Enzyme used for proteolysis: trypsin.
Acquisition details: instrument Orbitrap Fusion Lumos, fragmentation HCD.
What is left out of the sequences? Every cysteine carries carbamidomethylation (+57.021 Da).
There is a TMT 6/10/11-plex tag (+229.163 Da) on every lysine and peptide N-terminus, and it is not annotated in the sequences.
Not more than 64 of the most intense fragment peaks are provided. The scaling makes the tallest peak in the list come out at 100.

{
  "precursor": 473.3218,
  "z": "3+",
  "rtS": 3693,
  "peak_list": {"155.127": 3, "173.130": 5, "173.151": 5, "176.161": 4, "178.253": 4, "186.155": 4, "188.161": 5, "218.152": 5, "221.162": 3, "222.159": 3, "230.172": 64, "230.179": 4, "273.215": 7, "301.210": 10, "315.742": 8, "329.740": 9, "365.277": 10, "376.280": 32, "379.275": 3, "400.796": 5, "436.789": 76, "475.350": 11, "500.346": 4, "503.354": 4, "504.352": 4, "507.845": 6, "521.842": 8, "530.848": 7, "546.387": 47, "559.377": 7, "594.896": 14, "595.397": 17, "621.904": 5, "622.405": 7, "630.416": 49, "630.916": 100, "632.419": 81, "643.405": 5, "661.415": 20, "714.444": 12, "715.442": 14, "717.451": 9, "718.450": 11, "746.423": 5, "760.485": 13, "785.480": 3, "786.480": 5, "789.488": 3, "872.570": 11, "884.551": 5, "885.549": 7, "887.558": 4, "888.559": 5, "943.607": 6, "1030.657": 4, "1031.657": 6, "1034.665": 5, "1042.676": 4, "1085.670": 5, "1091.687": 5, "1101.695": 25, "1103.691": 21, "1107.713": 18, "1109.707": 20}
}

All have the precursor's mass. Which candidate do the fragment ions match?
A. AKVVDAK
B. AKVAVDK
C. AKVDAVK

Result: C, AKVDAVK. Matched b and y ions per candidate: 9 for A, 9 for B and 14 for C.

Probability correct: 0.99
Labelled peaks: 376.280 -> y1, 475.350 -> y2, 546.387 -> y3, 661.415 -> y4, 760.485 -> y5, 559.377 -> y6(2+), 301.210 -> b1, 329.740 -> b2(2+), 379.275 -> b3(2+), 872.570 -> b4, 436.789 -> b4(2+), 943.607 -> b5, 1042.676 -> b6, 521.842 -> b6(2+), 643.405 -> y4-18, 273.215 -> a1, 230.172 -> whole tag